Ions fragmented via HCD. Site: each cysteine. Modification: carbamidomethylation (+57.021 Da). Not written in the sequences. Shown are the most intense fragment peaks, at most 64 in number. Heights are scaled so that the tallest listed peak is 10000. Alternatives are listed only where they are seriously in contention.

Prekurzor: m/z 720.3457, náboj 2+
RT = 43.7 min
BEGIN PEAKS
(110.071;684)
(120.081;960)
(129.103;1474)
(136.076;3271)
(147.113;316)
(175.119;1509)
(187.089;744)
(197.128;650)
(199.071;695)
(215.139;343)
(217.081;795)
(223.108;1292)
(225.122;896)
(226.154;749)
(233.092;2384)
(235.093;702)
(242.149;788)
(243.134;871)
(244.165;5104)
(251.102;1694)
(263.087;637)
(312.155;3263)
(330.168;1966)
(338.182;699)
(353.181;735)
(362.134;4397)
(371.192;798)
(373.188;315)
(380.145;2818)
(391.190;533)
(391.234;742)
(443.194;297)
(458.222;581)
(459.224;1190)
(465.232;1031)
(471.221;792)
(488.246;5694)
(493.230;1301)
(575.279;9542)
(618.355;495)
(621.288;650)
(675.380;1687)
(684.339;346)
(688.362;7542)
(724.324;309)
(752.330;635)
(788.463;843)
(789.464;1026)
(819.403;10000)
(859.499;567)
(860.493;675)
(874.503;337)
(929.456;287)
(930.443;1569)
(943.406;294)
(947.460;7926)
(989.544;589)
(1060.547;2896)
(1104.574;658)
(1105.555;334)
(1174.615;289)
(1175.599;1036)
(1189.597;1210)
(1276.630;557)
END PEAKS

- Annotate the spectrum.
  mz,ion
175.119,y1
391.190,y3
488.246,y4
575.279,y5
688.362,y6
819.403,y7
947.460,y8
1060.547,y9
1189.597,y10
1276.630,y11
251.102,b2
380.145,b3
493.230,b4
621.288,b5
752.330,b6
471.221,y4-NH3
929.456,y8-H2O
930.443,y8-NH3
465.232,y8-H2O++
233.092,b2-H2O
362.134,b3-H2O
223.108,a2
199.071,int. SE-H2O
215.139,int. EL-CO
217.081,int. SE
225.122,int. EL-H2O
242.149,int. LQ
243.134,int. EL
312.155,int. SEL-H2O
330.168,int. SEL
353.181,int. ELQ-H2O
371.192,int. ELQ
373.188,int. LQM
458.222,int. SELQ
136.076,Imm-Y

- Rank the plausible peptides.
  1) YSELQMLSPSER, 0.99

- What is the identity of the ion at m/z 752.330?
  m/z 752.330 is assigned as b6, that is, the first 6 residues (YSELQM), charge 1+.

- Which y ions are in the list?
  y1, y3, y4, y5, y6, y7, y8, y9, y10 and y11.